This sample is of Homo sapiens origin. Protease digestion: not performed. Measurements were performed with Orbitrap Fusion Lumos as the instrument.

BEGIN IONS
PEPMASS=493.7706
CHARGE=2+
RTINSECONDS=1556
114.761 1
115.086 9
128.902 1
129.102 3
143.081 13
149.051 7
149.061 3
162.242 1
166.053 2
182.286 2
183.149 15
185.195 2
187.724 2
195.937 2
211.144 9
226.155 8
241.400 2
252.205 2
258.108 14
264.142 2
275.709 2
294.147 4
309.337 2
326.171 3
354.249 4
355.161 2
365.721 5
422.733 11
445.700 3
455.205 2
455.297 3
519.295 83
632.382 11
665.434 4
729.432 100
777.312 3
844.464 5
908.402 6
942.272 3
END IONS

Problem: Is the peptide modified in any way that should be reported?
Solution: Yep: oxidation on M9.

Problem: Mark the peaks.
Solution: 115.09 a2; 143.08 b2; 166.05 y1; 183.15 int(PL-CO); 211.14 int(PL); 226.16 int(PK); 258.11 b3; 294.15 y2; 326.17 int(DPL); 354.25 int(PKK); 355.16 b4; 422.73 y7²⁺; 455.30 y4-CH4SO; 519.30 y4; 632.38 y5; 665.43 y6-CH4SO; 729.43 y6; 844.46 y7

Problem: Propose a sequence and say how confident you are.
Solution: AADPLPKKM[+15.9949] (prob. 99%)

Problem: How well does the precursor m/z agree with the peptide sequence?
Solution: Referenced to the computed m/z of 493.7706, the error is 0.0 ppm.